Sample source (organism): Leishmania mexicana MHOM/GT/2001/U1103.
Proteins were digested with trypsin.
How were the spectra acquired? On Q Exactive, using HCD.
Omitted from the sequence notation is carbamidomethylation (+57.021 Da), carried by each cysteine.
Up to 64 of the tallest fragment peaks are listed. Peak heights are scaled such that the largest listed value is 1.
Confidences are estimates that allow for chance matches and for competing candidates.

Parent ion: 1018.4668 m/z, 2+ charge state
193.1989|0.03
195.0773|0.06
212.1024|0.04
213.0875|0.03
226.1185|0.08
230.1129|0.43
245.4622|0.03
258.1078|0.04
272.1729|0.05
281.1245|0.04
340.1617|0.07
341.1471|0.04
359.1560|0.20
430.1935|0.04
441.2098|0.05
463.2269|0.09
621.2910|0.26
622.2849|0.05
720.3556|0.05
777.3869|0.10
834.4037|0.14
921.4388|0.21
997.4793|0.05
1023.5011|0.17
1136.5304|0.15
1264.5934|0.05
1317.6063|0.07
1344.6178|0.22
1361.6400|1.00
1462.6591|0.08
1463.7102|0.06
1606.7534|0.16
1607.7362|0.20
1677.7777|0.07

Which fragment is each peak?
ion	m/z
y4	463.2269
y6	621.2910
y7	720.3556
y8	777.3869
y9	834.4037
y10	921.4388
y12	1136.5304
y13	1264.5934
y14	1361.6400
y17	1606.7534
y18	1677.7777
b2	230.1129
b3	359.1560
b4	430.1935
y14-17	1344.6178
b2-18	212.1024
b2-17	213.0875
b3-18	341.1471
internal PQ	226.1185
internal QE	258.1078
internal PQN	340.1617
internal TPQN	441.2098

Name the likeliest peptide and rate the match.
TQEAGSTPQNTSGGVGTSSNR
Posterior probability: 99%
Not ruled out: none found

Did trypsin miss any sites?
No.

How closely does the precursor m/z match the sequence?
Error -0.6 ppm vs. calculated m/z 1018.4674.

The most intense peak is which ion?
Peak m/z 1361.6400 -> y14: the last 14 residues (PQNTSGGVGTSSNR), charge 1+.

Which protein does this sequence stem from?
Uncharacterized protein (LMXM_31_2310, E9B311), residues 172 to 192.